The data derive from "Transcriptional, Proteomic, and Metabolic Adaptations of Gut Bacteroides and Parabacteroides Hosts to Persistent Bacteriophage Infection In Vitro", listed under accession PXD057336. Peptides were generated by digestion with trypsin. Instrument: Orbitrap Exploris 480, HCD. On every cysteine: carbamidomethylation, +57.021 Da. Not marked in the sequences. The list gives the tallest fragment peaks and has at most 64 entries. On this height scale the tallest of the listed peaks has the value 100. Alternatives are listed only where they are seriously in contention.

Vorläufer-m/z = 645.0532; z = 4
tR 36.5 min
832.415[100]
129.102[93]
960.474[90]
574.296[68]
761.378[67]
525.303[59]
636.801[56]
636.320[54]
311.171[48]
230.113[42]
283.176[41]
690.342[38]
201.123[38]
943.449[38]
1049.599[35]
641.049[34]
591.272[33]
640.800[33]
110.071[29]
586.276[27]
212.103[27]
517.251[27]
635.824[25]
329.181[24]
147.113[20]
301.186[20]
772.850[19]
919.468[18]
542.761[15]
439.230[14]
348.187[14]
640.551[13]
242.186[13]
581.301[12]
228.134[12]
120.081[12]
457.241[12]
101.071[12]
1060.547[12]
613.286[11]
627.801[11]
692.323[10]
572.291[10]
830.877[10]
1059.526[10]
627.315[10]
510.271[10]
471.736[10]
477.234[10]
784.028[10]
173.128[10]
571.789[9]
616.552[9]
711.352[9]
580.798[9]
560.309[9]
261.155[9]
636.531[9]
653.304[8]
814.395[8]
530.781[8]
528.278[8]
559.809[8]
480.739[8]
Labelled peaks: 477.234 [y4]; 574.296 [y5 +P]; 711.352 [y6 +H]; 542.761 [y10++]; 586.276 [y11++ +S]; 636.801 [y12++ +T]; 772.850 [y15++ +GSQ]; 517.251 [b8++]; 653.304 [b11++ +GSQ]; 627.801 [y12-H2O++]; 692.323 [y13-NH3++]; 201.123 [a2]; 640.551 [precursor-H2O++++]; 640.800 [precursor-NH3++++]; 101.071 [immonium Q]; 110.071 [immonium H]; 120.081 [immonium F]; 641.049 [precursor-NH3++++ isotope]
Sequence: DIKREEFN[Deamidated]GSQTSTGNTHPSNTR - fair
Precursor neutral mass: 2576.184 Da